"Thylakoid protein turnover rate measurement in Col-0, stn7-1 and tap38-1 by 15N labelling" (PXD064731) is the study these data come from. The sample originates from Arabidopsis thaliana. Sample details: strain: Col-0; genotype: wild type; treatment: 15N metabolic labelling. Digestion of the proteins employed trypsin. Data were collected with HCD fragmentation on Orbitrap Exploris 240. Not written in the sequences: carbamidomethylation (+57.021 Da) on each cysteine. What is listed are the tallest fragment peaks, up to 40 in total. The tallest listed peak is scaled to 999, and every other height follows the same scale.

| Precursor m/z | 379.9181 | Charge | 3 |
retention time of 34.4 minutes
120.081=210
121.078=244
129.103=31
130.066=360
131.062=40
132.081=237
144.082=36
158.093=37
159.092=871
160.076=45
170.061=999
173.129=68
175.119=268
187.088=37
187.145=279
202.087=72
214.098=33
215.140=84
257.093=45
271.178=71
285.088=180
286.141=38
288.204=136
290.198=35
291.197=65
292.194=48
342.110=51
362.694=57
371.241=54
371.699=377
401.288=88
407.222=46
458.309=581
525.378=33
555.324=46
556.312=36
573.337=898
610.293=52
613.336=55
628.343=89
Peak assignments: 175.119 is y1; 288.204 is y2; 401.288 is y3; 458.309 is y4; 158.093 is y1-NH3; 271.178 is y2-NH3
Candidate sequences:
1. ILGPVSIGLLR (medium, 80%)